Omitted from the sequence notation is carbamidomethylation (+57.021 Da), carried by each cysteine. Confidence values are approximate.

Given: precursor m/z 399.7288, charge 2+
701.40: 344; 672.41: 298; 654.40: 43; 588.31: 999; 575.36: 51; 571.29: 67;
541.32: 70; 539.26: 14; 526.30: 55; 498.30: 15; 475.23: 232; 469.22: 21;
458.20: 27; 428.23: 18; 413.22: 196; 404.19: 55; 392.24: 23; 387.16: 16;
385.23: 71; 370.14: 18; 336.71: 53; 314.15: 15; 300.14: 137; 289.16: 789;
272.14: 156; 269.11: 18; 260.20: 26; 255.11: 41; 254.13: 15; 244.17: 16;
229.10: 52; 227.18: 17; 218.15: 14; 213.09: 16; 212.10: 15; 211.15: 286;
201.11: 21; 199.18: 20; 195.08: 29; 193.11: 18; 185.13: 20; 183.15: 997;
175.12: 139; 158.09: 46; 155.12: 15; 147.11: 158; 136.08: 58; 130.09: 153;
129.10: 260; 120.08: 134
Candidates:
#1 PILADNR 0.99
Calculated monoisotopic mass: 797.4396 Da
Error: +4.4 ppm
Matched intensity: 66%
Backbone bonds with an ion: 6 of 6
Order not fixed by the main ion series: none
Explained peaks: y5+ at 588.31, a2+ at 183.15, y2+ at 289.16, y6+ at 701.40, b2+ at 211.15, y4+ at 475.23, y2-NH3+ at 272.14, y1+ at 175.12, y5-NH3+ at 571.29, y3+ at 404.19, y1-NH3+ at 158.09, y4-NH3+ at 458.20, internal IL-CO at 199.18, internal LA at 185.13, internal IL at 227.18, y3-NH3+ at 387.16

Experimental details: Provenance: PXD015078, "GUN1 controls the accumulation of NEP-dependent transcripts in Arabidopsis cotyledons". This one is from Arabidopsis thaliana. Recorded for this sample: strain: Col-0; genotype: wild type; material: seedlings (cotyledons); treatment: lincomycin; time: 6 days after sowing; extract: soluble protein fraction. Digested with trypsin. The spectra were recorded on Q Exactive.